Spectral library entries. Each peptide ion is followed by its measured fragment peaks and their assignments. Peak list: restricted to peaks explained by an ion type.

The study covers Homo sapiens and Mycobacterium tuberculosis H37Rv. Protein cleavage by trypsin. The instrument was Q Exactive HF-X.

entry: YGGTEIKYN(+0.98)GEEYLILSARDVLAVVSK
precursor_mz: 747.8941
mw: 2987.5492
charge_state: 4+
data:
  102.055: 62  # imm E
  129.102: 338  # y1-H2O
  130.086: 72  # y1-NH3
  136.076: 999  # imm Y
  147.113: 202  # y1
  193.097: 72  # a2
  216.098: 32  # internal GGT
  216.134: 34  # y2-H2O
  221.092: 134  # b2
  234.145: 170  # y2
  270.108: 77  # internal GTE-H2O
  278.113: 59  # b3
  288.118: 36  # internal GTE
  333.213: 88  # y3
  345.141: 44  # internal GGTE
  379.161: 28  # b4
  432.281: 45  # y4
  629.380: 110  # y12++
  685.920: 115  # y13++
  742.465: 94  # y14++
  823.993: 64  # y15++
  923.494: 47  # y25+++
  942.501: 101  # y26+++
  944.527: 33  # y17-NH3++
  981.544: 71  # y18++
  1039.063: 96  # y19++
  1120.592: 146  # y20++
  1184.635: 44  # y21++
  1342.581: 41  # b12
Chance of being right: 98%